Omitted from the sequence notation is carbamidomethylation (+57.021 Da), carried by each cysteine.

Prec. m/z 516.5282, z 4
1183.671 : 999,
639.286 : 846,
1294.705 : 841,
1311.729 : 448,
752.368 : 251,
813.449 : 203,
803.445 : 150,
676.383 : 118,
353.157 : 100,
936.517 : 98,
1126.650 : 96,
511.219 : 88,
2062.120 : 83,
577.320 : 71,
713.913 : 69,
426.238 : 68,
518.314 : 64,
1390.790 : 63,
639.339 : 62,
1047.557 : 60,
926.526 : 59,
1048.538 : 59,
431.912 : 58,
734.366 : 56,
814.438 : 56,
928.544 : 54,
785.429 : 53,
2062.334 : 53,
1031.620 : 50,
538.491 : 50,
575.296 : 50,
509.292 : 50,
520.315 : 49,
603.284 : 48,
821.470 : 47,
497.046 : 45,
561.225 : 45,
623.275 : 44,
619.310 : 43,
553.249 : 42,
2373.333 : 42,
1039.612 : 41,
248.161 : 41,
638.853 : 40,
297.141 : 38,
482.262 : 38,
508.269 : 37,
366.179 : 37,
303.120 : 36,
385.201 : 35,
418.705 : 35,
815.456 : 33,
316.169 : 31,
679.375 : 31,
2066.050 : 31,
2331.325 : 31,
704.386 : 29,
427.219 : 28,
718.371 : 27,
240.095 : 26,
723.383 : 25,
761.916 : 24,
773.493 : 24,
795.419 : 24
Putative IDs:
  NTHTGQIQGSLIHVK[hydroxyisobutyryl]DTK - 90%
Elemental formula: C88H147N27O30
Share of listed intensity explained: 64%
Bonds covered: 11 of 17
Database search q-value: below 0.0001
From protein: Acylcarnitine hydrolase (Ces2c, Q91WG0)
Position in protein: 37-54
Organism: Mus musculus
Fragment matches: 248.16 [y2+]; 577.32 [y4+]; 676.38 [y5+]; 813.45 [y6+]; 926.53 [y7+]; 1039.61 [y8+]; 520.32 [y8++]; 1126.65 [y9+]; 1183.67 [y10+]; 1311.73 [y11+]; 353.16 [b3+]; 639.29 [b6+]; 752.37 [b7+]; 1294.71 [y11-NH3+]; 734.37 [b7-H2O+]

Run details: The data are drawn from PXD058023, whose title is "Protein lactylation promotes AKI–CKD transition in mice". Taxon: Mus musculus. Sample details: material: kidney. Proteolysis was carried out with trypsin. MS/MS acquired on timsTOF Pro. Fragment m/z values are singly charged equivalents where a charge could be assigned, and as recorded otherwise.